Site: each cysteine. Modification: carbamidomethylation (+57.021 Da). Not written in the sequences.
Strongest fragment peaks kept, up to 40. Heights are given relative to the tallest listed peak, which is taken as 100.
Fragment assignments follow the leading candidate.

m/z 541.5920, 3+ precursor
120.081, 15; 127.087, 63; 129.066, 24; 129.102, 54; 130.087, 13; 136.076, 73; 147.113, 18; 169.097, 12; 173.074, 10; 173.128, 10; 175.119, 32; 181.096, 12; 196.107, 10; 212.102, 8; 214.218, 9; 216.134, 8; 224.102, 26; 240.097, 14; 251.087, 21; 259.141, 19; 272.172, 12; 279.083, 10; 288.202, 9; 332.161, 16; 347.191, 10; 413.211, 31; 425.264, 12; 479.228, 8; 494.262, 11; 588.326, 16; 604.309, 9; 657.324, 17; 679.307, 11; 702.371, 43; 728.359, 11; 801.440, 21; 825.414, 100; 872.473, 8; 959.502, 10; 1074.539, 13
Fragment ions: 175.12 y1, 288.20 y2, 425.26 y3, 588.33 y4, 702.37 y5, 801.44 y6, 872.47 y7, 959.50 y8, 1074.54 y9, 240.10 b2-H2O, 136.08 imm(Y)
ID: EQYQDSAVNYHLR 99%
Modified residues: none | Chemical formula: C70H103N21O24 | Calculated monoisotopic mass: 1621.7485 Da | Precursor mass error: +3.5 ppm | Matched intensity: 30% | Bond coverage: 9 of 12 | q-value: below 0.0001 | Neutral mass: 1621.754 Da | Order not shown by the fragments: E1-Q4

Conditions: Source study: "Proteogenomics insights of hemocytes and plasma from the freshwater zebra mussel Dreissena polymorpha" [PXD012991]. Species of origin: Dreissena polymorpha. The sample was digested using trypsin. Measured on Q Exactive.